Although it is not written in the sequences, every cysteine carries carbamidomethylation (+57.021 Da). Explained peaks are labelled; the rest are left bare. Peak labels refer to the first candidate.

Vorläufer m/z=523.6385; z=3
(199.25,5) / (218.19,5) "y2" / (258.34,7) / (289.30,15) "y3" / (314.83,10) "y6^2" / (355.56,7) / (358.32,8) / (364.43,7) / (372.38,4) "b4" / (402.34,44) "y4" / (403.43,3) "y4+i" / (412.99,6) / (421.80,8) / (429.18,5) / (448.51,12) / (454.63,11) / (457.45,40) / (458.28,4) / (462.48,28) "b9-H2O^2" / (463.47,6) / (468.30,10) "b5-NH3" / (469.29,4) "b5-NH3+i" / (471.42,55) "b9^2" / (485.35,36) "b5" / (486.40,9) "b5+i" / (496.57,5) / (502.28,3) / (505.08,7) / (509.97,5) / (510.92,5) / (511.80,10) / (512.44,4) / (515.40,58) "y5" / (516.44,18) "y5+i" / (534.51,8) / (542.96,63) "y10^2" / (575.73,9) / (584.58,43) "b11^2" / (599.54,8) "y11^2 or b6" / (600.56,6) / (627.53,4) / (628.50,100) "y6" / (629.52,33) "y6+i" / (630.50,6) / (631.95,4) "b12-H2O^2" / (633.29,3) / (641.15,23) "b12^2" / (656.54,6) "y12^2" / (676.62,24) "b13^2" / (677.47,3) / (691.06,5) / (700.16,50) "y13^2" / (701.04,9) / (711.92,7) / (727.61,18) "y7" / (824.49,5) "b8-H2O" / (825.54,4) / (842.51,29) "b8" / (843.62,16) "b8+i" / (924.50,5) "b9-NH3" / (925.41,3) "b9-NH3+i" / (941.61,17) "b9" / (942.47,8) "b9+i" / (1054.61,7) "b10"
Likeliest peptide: GLSNINQDVLLLAAK (prob. 99%)
Modified residues: none; Theoretical neutral mass: 1567.8934 Da; Error: +0.2 ppm; Cleavages seen: 10 of 14; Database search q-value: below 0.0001; Observed mass: 1567.894 Da; Residues the ladder does not order: G1-L2, N6-D8, A14-K15

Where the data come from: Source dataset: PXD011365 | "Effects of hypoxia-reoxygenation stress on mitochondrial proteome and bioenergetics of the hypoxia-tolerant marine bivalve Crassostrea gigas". This one is from Magallana gigas. The sample: material: gill mitochondria; extract: phosphoprotein-enriched mitochondrial proteins. Proteins were proteolysed with trypsin. MS2 resolution: low (0.5 m/z tolerance).